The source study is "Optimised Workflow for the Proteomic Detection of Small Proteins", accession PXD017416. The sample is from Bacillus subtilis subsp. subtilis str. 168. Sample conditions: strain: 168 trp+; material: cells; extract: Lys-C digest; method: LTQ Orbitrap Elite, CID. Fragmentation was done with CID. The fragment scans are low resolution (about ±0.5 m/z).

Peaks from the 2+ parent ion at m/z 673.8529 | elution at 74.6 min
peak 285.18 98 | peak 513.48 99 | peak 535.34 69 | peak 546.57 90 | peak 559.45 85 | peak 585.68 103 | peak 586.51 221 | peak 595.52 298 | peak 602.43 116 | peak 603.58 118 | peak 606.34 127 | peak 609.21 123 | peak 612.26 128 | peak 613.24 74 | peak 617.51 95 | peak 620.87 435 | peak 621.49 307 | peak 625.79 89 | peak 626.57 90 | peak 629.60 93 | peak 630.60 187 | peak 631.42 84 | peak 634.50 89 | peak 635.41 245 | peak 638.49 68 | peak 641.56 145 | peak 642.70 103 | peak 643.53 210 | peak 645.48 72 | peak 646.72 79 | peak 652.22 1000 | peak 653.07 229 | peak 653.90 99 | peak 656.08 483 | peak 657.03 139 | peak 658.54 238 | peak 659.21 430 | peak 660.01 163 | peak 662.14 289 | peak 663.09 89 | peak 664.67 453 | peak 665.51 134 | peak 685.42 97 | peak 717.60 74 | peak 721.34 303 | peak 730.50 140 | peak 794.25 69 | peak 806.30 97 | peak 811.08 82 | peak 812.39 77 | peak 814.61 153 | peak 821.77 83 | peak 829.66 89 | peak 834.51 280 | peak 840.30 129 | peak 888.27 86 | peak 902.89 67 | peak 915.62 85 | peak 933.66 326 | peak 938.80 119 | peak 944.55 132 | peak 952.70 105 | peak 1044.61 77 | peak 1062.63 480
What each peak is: y4 (535.34); y5 (606.34); y6 (721.34); y7 (834.51); y8 (933.66); y9 (1062.63); y10^2 (617.51); b2 (285.18); b4 (513.48); b5 (626.57); b7 (812.39); y9-18 (1044.61); p-18^2 (664.67)
Ranked matches:
1) LK[Carbamyl]EVLDAC[Carbamidomethyl]DIK (moderate, 70%)
2) [Carbamyl]-LKEVLDAC[Carbamidomethyl]DIK (very low, 20%)
Localization is not certain.